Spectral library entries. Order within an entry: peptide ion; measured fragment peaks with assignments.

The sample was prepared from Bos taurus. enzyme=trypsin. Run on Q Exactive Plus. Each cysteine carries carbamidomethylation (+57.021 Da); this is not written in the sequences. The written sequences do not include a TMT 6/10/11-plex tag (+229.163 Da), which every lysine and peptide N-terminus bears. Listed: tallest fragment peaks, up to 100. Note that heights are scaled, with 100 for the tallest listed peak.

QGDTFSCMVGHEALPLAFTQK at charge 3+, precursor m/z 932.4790
<pre>
• (101.07,10) <immonium Q>
• (102.06,4) <immonium E>
• (104.05,8) <immonium M>
• (110.07,66) <immonium H>
• (120.08,21) <immonium F>
• (133.04,10) <immonium C(cam)>
• (133.06,9)
• (136.08,27)
• (138.06,14)
• (159.09,32)
• (167.09,8)
• (168.07,4)
• (175.12,6)
• (175.16,4)
• (176.16,5)
• (183.15,9)
• (188.16,8)
• (189.09,5)
• (195.09,6)
• (197.13,5)
• (199.11,6)
• (201.12,7)
• (204.09,8)
• (211.14,4)
• (217.08,14)
• (227.10,4)
• (229.17,5)
• (230.17,100) <intact tag>
• (234.11,8)
• (243.11,4)
• (244.09,11)
• (248.18,28)
• (257.17,4)
• (324.13,9) <internal GHE>
• (341.15,7)
• (345.14,12)
• (357.17,5)
• (358.23,6) <b1>
• (371.71,4)
• (376.27,56) <y1>
• (395.16,6) <internal GHEA>
• (453.21,7)
• (458.72,5)
• (473.33,5)
• (488.75,6)
• (502.75,4)
• (503.25,5)
• (504.33,6) <y2>
• (508.25,7)
• (513.33,44)
• (530.28,10) <b3>
• (531.28,13)
• (533.28,4)
• (553.27,6)
• (605.37,11) <y3>
• (628.36,6)
• (631.33,8) <b4>
• (657.44,4)
• (681.38,4)
• (699.40,13)
• (711.32,13)
• (719.34,60)
• (725.32,17) <b11++>
• (738.43,5)
• (742.41,6) <y11++>
• (752.45,11) <y4>
• (776.34,5)
• (778.38,7) <b5>
• (789.84,31) <b12++>
• (823.48,10) <y5>
• (825.37,31) <b13++>
• (832.46,4)
• (862.46,7)
• (863.42,5)
• (881.90,12) <b14++>
• (905.42,33)
• (923.06,7)
• (926.44,5)
• (930.41,4) <b15++>
• (934.44,5)
• (936.57,4) <y6>
• (976.51,16)
• (977.49,6)
• (997.45,5) <a7>
• (1004.49,25)
• (1025.44,10) <b7>
• (1032.61,5)
• (1033.62,48) <y7>
• (1089.58,5)
• (1090.56,6)
• (1105.54,4)
• (1156.48,12) <b8>
• (1217.74,7) <y9>
• (1220.55,12)
• (1255.55,12) <b9>
• (1312.58,18) <b10>
• (1314.60,4)
• (1346.78,5) <y10>
• (1348.61,7)
• (1917.86,4)
</pre>
Estimated probability: 99%

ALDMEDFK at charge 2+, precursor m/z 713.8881
<pre>
• (100.10,2)
• (102.06,3) <immonium E>
• (110.07,7)
• (119.05,3)
• (120.08,7) <immonium F>
• (133.04,3)
• (136.08,34)
• (157.13,2)
• (159.11,6)
• (169.10,2)
• (171.11,2)
• (173.13,2)
• (173.15,5)
• (175.16,4)
• (176.16,5)
• (181.10,4)
• (183.11,2)
• (186.15,6)
• (187.11,3)
• (188.16,7)
• (199.11,8)
• (201.12,5)
• (217.08,2)
• (227.10,7)
• (229.12,2)
• (229.17,5)
• (230.17,100) <intact tag>
• (237.12,3)
• (248.18,3)
• (256.13,3)
• (261.09,2)
• (270.14,6)
• (273.21,18) <a1>
• (274.14,2)
• (288.15,2)
• (301.21,34) <b1>
• (301.24,2)
• (307.18,4)
• (310.14,2)
• (316.18,5)
• (342.13,14)
• (363.72,2)
• (375.27,2)
• (376.12,2) <internal DME>
• (376.27,34) <y1>
• (386.30,5) <a2>
• (407.24,4)
• (414.29,12) <b2>
• (416.24,3)
• (425.17,5)
• (431.32,3)
• (443.17,4)
• (445.26,12)
• (447.31,14)
• (457.33,2)
• (514.22,2)
• (516.34,3)
• (522.34,3)
• (523.34,42) <y2>
• (528.31,3)
• (529.32,47) <b3>
• (544.33,13)
• (597.25,3)
• (606.36,3)
• (607.34,14)
• (613.35,6)
• (631.36,14)
• (638.37,8) <y3>
• (660.36,7) <b4>
• (704.88,4) <p-H2O++>
• (744.44,9)
• (761.41,3) <a5>
• (767.41,3) <y4>
• (770.40,9)
• (789.40,10) <b5>
• (813.47,11)
• (818.44,3)
• (831.48,9)
• (832.45,3)
• (898.45,19) <y5>
• (903.42,2)
• (904.43,32) <b6>
• (912.52,2)
• (930.55,3)
• (933.46,4)
• (1013.48,8) <y6>
• (1017.57,2)
• (1034.51,4)
• (1051.49,4) <b7>
• (1069.50,3)
• (1086.59,3)
• (1126.56,8) <y7>
• (1185.65,2)
• (1197.60,7)
• (1251.61,2)
• (1253.63,2)
• (1254.62,3)
• (1268.63,9)
• (1269.64,17)
• (1270.64,19)
</pre>
Estimated probability: 99%

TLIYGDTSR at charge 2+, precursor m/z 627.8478
<pre>
• (101.10,2)
• (110.07,3)
• (112.09,17) <immonium R-NH3>
• (113.07,4)
• (115.09,9)
• (116.07,14)
• (133.10,2)
• (136.08,43) <immonium Y>
• (143.08,3)
• (157.11,5) <y1-H2O>
• (158.09,32) <y1-NH3>
• (161.09,5) <internal TS-CO>
• (171.08,5) <internal TS-H2O>
• (173.15,12)
• (175.12,71) <y1>
• (175.16,6)
• (176.16,9)
• (186.15,6)
• (187.14,3)
• (188.16,9)
• (189.09,11) <internal TS>
• (199.18,7) <internal LI-CO>
• (202.12,5)
• (210.09,2)
• (215.14,6)
• (217.08,4) <internal DT>
• (221.09,5) <internal YG>
• (226.15,2)
• (227.11,3)
• (227.17,5) <internal LI>
• (228.10,4)
• (229.17,4)
• (230.17,64) <intact tag>
• (245.12,18) <y2-NH3>
• (248.18,5)
• (249.16,3) <internal IY-CO>
• (254.12,4)
• (254.15,3)
• (256.09,3) <internal GDT-H2O>
• (262.15,14) <y2>
• (271.18,3)
• (274.10,3) <internal GDT>
• (277.15,4) <internal IY>
• (284.14,3)
• (287.19,10)
• (301.16,3)
• (303.22,23) <a1>
• (312.13,2)
• (313.21,4)
• (319.17,12)
• (321.18,3)
• (328.16,6)
• (330.22,3)
• (331.22,49) <b1>
• (336.12,10) <internal YGD>
• (345.19,10) <y3-H2O>
• (346.17,8) <y3-NH3>
• (363.20,100) <y3>
• (373.18,2)
• (400.27,6)
• (416.31,15) <a2>
• (426.29,7) <b2-H2O>
• (437.16,4) <internal YGDT>
• (443.30,6)
• (444.30,66) <b2>
• (460.22,3) <y4-H2O>
• (461.20,3) <y4-NH3>
• (478.22,4) <y4>
• (518.22,3) <y5-NH3>
• (529.39,10) <a3>
• (535.25,6) <y5>
• (556.39,3)
• (557.39,58) <b3>
• (596.82,2)
• (605.84,13)
• (607.34,2)
• (618.84,10) <p-H2O++>
• (681.29,4) <y6-NH3>
• (692.45,4) <a4>
• (698.31,19) <y6>
• (720.45,15) <b4>
• (767.37,2)
• (777.47,9) <b5>
• (811.39,17) <y7>
• (892.50,44) <b6>
• (924.48,16) <y8>
• (993.54,7) <b7>
• (1025.53,11)
• (1052.56,4)
• (1054.51,3)
• (1055.55,3)
• (1056.54,5)
• (1079.53,4)
• (1080.54,6)
• (1081.56,5)
• (1082.55,5)
• (1096.56,17)
• (1097.56,28)
• (1099.57,29)
• (1187.64,2)
</pre>
Estimated probability: 99%

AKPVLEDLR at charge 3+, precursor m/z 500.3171
<pre>
• (100.10,1)
• (112.09,3) <immonium R-NH3>
• (115.09,3)
• (116.07,4)
• (156.11,6)
• (158.09,8) <y1-NH3>
• (169.13,3) <internal PV-CO>
• (175.12,33) <y1>
• (175.15,1)
• (188.16,2)
• (197.13,4) <internal PV>
• (201.12,2)
• (229.15,1)
• (230.17,26) <intact tag>
• (253.17,3)
• (270.19,1) <y2-H2O>
• (271.18,9) <y2-NH3>
• (273.21,5) <a1>
• (288.20,100) <y2>
• (298.19,1)
• (301.21,6) <b1>
• (310.21,1) <internal PVL>
• (315.74,11)
• (318.23,3)
• (329.74,11) <b2++>
• (358.16,2) <internal LED>
• (378.26,1) <b3++>
• (386.20,1) <y3-NH3>
• (403.23,2) <y3>
• (413.80,10)
• (427.30,2)
• (427.80,12) <b4++>
• (470.34,3)
• (473.35,2)
• (484.34,6) <b5++>
• (503.35,3)
• (534.86,2)
• (548.35,1)
• (548.86,7) <b6++>
• (554.28,2) <internal PVLED>
• (570.38,4)
• (599.87,1) <y8++>
• (605.87,4)
• (606.37,52) <b7++>
• (635.39,2)
• (645.35,1) <y5>
• (658.46,2) <b2>
• (662.91,2) <b8++>
• (670.91,3)
• (671.41,10)
• (697.46,1)
• (841.47,7) <y7>
• (911.54,2)
• (982.58,1)
• (1053.61,2)
• (1054.61,7)
• (1182.66,1)
• (1184.68,3)
• (1186.68,1)
• (1188.70,2)
• (1190.69,1)
</pre>
Estimated probability: 99%